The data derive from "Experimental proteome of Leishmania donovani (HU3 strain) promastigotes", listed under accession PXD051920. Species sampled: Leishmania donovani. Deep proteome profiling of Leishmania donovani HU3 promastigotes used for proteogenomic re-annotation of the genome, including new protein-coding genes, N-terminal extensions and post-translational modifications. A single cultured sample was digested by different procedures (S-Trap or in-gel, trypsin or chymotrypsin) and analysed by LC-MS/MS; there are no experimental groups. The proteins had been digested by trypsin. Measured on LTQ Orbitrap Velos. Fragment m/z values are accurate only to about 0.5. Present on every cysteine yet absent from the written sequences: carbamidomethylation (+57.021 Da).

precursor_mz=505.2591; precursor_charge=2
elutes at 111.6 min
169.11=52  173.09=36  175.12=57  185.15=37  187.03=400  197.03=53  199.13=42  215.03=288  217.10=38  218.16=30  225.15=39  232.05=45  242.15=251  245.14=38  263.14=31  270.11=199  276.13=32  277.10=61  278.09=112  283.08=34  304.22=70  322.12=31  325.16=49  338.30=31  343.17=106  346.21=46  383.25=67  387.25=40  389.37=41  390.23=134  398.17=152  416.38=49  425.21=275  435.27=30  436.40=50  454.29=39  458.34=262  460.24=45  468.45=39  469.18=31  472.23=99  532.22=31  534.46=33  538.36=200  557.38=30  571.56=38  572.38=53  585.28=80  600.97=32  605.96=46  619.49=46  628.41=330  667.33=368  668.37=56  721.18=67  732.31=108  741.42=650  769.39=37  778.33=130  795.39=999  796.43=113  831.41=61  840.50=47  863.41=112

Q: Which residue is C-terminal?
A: Lysine, K.

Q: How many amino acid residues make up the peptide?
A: It contains 8 residues.

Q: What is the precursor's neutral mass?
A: 1008.504 Da, from (m/z − 1.00728) × 2.

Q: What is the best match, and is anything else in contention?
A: DVQEIFMK (prob. 99%)

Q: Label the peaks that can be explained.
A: 278.09 y2; 425.21 y3; 538.36 y4; 270.11 y4^2; 667.33 y5; 795.39 y6; 398.17 y6^2; 215.03 b2; 343.17 b3; 472.23 b4; 585.28 b5; 732.31 b6; 863.41 b7; 778.33 y6-NH3; 197.03 b2-H2O; 325.16 b3-H2O; 187.03 a2; 668.37 y5 13C; 796.43 y6 13C